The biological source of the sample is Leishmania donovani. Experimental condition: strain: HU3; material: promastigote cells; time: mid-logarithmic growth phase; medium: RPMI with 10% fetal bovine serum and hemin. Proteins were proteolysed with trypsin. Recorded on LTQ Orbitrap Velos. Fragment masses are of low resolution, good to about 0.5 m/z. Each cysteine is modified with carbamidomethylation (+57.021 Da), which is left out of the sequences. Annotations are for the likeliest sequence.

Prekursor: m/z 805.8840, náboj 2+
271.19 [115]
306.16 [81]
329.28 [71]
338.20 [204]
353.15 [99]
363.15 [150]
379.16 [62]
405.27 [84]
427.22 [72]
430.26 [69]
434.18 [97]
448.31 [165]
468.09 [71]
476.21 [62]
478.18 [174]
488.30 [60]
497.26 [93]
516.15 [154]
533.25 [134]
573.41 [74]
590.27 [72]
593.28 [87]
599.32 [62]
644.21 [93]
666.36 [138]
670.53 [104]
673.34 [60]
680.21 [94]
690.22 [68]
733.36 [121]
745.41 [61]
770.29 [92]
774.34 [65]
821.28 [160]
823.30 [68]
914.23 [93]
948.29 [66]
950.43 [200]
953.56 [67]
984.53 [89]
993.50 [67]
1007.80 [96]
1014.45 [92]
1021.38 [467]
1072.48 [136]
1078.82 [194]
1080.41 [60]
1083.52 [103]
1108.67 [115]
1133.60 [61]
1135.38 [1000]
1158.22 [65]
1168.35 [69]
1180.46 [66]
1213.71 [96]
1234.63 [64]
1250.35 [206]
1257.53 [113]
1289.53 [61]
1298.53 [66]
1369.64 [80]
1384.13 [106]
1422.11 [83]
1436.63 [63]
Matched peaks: 306.16 [y2]; 478.18 [y4]; 821.28 [y7]; 950.43 [y8]; 1021.38 [y9]; 1135.38 [y11]; 363.15 [b3]; 476.21 [b4]; 533.25 [b5]; 590.27 [b6]; 1133.60 [b11]; 1234.63 [b12]; 1436.63 [b14]; 516.15 [b5-NH3]; 644.21 [b7-NH3]; 448.31 [a4]
Proposed sequence: YAQLGGAEEDVTAMR, probability 99%
Modified residues: none; Chemical formula: C67H107N19O25S; Bond coverage: 10 of 14; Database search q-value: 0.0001